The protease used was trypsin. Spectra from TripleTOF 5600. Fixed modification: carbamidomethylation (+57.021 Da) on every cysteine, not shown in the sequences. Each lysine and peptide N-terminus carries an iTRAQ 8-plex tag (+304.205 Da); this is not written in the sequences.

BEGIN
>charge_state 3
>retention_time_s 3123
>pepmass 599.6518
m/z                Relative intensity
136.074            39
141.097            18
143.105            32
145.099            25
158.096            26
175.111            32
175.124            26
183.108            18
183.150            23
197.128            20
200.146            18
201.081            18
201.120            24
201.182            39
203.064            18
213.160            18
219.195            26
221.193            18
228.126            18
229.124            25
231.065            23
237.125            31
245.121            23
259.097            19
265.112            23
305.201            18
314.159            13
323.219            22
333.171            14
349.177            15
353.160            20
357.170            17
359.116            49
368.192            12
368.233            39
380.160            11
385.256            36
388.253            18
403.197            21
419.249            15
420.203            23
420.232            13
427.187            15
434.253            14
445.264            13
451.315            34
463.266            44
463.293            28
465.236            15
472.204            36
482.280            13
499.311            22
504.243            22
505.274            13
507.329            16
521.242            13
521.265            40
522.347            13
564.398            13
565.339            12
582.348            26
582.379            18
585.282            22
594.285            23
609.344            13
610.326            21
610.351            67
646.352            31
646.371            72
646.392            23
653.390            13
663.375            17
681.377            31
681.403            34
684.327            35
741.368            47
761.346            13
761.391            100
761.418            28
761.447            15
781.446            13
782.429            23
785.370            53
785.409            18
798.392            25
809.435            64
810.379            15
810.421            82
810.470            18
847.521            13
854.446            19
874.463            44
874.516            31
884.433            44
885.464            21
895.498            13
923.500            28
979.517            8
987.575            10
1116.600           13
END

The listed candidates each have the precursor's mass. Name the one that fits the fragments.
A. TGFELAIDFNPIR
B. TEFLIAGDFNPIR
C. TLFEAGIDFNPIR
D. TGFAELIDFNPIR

TGFAELIDFNPIR, labeled D.

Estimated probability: 99%
Ions assigned:
  158.096 y1-NH3
  175.124 y1
  368.233 y3-NH3
  385.256 y3
  445.264 b2-H2O
  463.293 b2
  482.280 y4-NH3
  499.311 y4
  582.348 a3
  610.351 b3
  646.371 y5
  653.390 a4
  663.375 b4-H2O
  681.377 b4
  761.391 y6
  782.429 a5
  810.421 b5
  874.463 y7
  923.500 b6
  987.575 y8
  1116.600 y9